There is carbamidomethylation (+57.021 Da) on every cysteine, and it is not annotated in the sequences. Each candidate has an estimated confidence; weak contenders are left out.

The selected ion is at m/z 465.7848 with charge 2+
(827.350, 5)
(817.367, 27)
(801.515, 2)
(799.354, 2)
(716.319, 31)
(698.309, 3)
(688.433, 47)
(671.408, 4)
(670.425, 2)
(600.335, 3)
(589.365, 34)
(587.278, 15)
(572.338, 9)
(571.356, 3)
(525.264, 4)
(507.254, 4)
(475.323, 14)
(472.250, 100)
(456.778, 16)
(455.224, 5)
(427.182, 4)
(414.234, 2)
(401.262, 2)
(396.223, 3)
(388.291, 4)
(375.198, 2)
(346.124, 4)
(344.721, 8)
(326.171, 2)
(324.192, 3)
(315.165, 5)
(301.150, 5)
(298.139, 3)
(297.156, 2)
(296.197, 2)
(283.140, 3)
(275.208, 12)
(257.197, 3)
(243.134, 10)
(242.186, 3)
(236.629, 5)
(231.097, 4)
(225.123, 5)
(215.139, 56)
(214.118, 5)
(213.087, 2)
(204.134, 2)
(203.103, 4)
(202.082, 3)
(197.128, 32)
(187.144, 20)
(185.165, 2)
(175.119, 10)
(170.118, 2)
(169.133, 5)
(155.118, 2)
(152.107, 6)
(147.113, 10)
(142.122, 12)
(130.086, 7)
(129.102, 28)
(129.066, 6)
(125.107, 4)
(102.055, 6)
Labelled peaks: 102.055 is a1; 129.102 is y1-H2O; 130.086 is y1-NH3; 147.113 is y1; 215.139 is a2; 225.123 is b2-H2O; 243.134 is b2; 257.197 is y2-H2O; 275.208 is y2; 283.140 is internal-VNS-H2O; 297.156 is internal-NSL-H2O; 301.150 is internal-VNS; 315.165 is internal-NSL; 324.192 is b3-H2O; 344.721 is y6^2; 388.291 is y3; 401.262 is y7^2; 414.234 is internal-IVNS; 456.778 is precursor-H2O^2; 475.323 is y4; 525.264 is b5-H2O; 571.356 is y5-H2O; 572.338 is y5-NH3; 589.365 is y5; 670.425 is y6-H2O; 671.408 is y6-NH3; 688.433 is y6; 801.515 is y7
Possible peptides: {"EIVNSLKK": "99%"}
Chemical formula: C41H75N11O13
Monoisotopic mass: 929.5546 Da
Explained intensity: 47%
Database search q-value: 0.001
From protein: Fibroleukin (FGL2, Q14314)
Position in protein: 87-94
Observed mass: 929.555 Da
Residues the ladder does not order: none

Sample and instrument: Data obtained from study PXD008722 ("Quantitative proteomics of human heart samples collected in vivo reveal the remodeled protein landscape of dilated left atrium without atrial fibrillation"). Taxonomy: Homo sapiens. Recorded for this sample: material: right atrium biopsy; clinical group: mitral valve regurgitation; fraction: 4. Protease used: trypsin. Recorded with HCD fragmentation (instrument: Q Exactive).